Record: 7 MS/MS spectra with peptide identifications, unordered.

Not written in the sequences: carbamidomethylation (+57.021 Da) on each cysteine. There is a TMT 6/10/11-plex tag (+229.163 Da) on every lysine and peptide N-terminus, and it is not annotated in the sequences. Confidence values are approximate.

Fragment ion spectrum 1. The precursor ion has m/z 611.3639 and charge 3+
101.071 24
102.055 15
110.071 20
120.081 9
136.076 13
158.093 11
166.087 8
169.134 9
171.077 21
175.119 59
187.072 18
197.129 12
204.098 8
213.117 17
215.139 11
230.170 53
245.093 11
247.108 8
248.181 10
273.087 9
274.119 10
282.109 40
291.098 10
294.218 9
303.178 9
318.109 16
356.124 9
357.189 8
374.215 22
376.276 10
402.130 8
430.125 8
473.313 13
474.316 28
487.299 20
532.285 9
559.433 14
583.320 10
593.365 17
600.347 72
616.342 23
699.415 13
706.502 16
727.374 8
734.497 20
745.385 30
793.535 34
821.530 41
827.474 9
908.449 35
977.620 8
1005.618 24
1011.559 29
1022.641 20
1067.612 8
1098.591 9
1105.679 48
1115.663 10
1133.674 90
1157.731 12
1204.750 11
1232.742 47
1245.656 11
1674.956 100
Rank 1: KFSPSQVPVQTR
Reliability: 0.99
Share of listed intensity explained: 51%
Order not shown by the fragments: P4-S5, P8-T11
Peak labels:
175.12  y_1
600.35  y_5
699.42  y_6
827.47  y_7
1011.56  y_9
1098.59  y_10
1245.66  y_11
294.22  b_1 2+
734.50  b_2
821.53  b_3
1005.62  b_5
1133.67  b_6
1232.74  b_7
158.09  y_1-NH3
583.32  y_5-NH3
1115.66  b_6-H2O
559.43  a_1
706.50  a_2
793.54  a_3
977.62  a_5
1105.68  a_6
1204.75  a_7
101.07  Q immonium
120.08  F immonium
230.17  whole tag

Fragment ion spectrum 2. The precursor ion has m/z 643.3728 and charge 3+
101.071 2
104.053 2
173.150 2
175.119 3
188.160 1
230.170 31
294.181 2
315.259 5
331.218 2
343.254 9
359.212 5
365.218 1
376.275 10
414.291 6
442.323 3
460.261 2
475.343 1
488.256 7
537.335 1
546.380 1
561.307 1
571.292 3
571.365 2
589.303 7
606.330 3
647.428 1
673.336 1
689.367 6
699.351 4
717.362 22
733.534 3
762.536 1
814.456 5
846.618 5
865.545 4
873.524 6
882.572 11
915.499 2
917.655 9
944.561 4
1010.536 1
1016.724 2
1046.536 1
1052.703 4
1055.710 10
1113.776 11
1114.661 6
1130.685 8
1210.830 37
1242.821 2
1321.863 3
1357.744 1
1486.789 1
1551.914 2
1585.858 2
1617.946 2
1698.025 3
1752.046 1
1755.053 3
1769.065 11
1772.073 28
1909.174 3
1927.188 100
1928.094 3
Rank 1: IVEQDTMPPKGVR
Reliability: 0.90
Share of listed intensity explained: 21%
Order not shown by the fragments: Q4-D5, P8-V12
Peak labels:
175.12  y_1
882.57  y_6
1114.66  y_8
1357.74  y_10
1486.79  y_11
1585.86  y_12
343.25  b_1
442.32  b_2
571.37  b_3
814.46  b_5
915.50  b_6
1046.54  b_7
865.55  y_6-NH3
315.26  a_1
1928.09  p
101.07  Q immonium
104.05  M immonium
230.17  whole tag

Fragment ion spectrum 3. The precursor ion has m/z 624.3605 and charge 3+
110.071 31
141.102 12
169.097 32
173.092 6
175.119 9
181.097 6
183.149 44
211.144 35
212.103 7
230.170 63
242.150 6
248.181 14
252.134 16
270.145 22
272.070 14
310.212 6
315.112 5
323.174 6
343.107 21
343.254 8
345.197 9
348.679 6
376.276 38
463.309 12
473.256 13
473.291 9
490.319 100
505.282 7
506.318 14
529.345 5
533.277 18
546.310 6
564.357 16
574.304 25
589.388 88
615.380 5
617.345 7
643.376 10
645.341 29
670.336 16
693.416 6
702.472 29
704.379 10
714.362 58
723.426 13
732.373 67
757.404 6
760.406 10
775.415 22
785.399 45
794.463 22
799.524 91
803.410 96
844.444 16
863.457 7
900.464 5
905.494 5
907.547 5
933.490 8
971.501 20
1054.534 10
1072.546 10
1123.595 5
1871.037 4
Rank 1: DQTASAPATPLVNK
Reliability: 0.99
Share of listed intensity explained: 75%
Order not shown by the fragments: none
Peak labels:
376.28  y_1
490.32  y_2
589.39  y_3
702.47  y_4
799.52  y_5
345.20  b_1
473.26  b_2
574.30  b_3
645.34  b_4
732.37  b_5
803.41  b_6
900.46  b_7
971.50  b_8
1072.55  b_9
473.29  y_2-NH3
714.36  b_5-H2O
785.40  b_6-H2O
1054.53  b_9-H2O
546.31  a_3
617.35  a_4
704.38  a_5
775.42  a_6
141.10  int. AP-CO
169.10  int. AP
173.09  int. TA
183.15  int. PL-CO
211.14  int. PL
252.13  int. PAT-H2O
270.15  int. PAT
310.21  int. PLV
230.17  whole tag

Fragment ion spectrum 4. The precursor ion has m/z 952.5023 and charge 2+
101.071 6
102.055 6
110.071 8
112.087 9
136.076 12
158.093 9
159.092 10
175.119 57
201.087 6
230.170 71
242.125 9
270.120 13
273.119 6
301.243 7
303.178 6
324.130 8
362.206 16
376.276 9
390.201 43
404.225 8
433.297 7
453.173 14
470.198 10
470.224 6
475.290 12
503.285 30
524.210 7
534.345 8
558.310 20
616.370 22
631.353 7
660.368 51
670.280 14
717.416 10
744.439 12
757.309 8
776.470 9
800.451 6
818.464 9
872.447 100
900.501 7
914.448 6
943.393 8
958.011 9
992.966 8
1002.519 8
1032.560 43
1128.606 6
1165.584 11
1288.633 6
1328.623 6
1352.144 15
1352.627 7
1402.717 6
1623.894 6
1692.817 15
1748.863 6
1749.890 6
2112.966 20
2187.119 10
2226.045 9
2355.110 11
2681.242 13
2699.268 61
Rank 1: CILTTVDPDTGVIDR
Reliability: 0.99
Share of listed intensity explained: 52%
Order not shown by the fragments: V6-D7, P8-D9, T10-G11, V12-D14
Peak labels:
175.12  y_1
660.37  y_6
872.45  y_8
1288.63  y_12
390.20  b_1
503.29  b_2
616.37  b_3
717.42  b_4
818.46  b_5
1032.56  b_7
1402.72  b_11
158.09  y_1-NH3
273.12  y_2-NH3
800.45  b_5-H2O
362.21  a_1
475.29  a_2
470.22  int. PDTGV
112.09  R-NH3 immonium
230.17  whole tag

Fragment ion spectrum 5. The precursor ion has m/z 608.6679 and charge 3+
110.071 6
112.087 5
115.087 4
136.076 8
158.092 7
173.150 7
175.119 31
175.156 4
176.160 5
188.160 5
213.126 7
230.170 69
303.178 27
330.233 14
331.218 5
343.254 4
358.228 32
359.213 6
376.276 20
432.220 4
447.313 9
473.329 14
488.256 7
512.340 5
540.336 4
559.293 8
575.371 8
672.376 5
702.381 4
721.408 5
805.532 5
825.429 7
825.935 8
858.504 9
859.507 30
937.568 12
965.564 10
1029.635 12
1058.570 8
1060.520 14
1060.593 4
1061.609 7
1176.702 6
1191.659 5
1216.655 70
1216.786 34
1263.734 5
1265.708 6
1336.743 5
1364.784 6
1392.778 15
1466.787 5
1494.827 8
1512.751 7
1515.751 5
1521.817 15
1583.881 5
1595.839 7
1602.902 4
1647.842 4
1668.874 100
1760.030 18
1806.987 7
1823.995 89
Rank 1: EEAIKFSEEQR
Reliability: 0.99
Share of listed intensity explained: 37%
Order not shown by the fragments: none
Peak labels:
175.12  y_1
303.18  y_2
432.22  y_3
1265.71  y_8
1336.74  y_9
359.21  b_1
488.26  b_2
559.29  b_3
672.38  b_4
1029.64  b_5
1176.70  b_6
1263.73  b_7
1392.78  b_8
1521.82  b_9
158.09  y_1-NH3
331.22  a_1
1364.78  a_8
1824.00  p
112.09  R-NH3 immonium
230.17  whole tag

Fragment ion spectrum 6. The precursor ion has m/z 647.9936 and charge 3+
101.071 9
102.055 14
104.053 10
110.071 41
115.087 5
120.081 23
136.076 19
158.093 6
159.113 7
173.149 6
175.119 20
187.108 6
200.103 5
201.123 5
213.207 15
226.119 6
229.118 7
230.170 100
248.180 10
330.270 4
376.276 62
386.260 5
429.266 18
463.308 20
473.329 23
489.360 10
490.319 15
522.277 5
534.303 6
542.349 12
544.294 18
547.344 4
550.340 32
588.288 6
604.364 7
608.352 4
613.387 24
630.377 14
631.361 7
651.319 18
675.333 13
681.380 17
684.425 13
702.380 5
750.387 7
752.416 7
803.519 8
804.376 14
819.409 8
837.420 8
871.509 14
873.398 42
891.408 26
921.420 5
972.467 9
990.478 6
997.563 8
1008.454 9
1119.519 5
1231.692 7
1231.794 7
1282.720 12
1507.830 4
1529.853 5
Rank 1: EGQMESVEAAMSSK
Reliability: 0.99
Share of listed intensity explained: 45%
Order not shown by the fragments: E1-Q3
Peak labels:
376.28  y_1
463.31  y_2
550.34  y_3
681.38  y_4
752.42  y_5
544.29  b_3
675.33  b_4
804.38  b_5
891.41  b_6
990.48  b_7
1119.52  b_8
873.40  b_6-H2O
972.47  b_7-H2O
101.07  Q immonium
102.06  E immonium
104.05  M immonium
230.17  whole tag

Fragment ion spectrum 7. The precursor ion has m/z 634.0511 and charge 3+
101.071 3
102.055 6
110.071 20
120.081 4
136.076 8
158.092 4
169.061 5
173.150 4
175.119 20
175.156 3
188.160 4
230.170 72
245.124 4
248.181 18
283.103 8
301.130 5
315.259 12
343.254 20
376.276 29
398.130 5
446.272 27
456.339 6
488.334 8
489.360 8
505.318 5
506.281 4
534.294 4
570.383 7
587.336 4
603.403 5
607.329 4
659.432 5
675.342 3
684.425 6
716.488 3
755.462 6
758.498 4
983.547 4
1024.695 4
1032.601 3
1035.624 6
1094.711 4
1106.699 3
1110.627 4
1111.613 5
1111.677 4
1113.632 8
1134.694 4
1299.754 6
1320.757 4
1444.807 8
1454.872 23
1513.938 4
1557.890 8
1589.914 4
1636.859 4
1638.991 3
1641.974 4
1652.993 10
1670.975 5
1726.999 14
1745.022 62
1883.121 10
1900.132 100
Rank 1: LINNAIKNDLASR
Reliability: 0.99
Share of listed intensity explained: 49%
Order not shown by the fragments: N8-D9, L10-A11
Peak labels:
175.12  y_1
446.27  y_4
675.34  y_6
1032.60  y_7
1444.81  y_11
1557.89  y_12
343.25  b_1
456.34  b_2
570.38  b_3
684.43  b_4
755.46  b_5
1454.87  b_9
1638.99  b_11
158.09  y_1-NH3
245.12  y_2-NH3
315.26  a_1
1900.13  p
587.34  int. KND
230.17  whole tag

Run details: Species of origin: Homo sapiens. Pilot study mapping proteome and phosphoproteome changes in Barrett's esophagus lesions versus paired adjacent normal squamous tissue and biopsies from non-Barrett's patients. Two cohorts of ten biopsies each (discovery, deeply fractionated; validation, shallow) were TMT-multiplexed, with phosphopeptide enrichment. The proteins underwent trypsin digestion. Spectra were acquired on Q Exactive HF-X. Charge deconvolution was applied to those fragments whose charge was readable.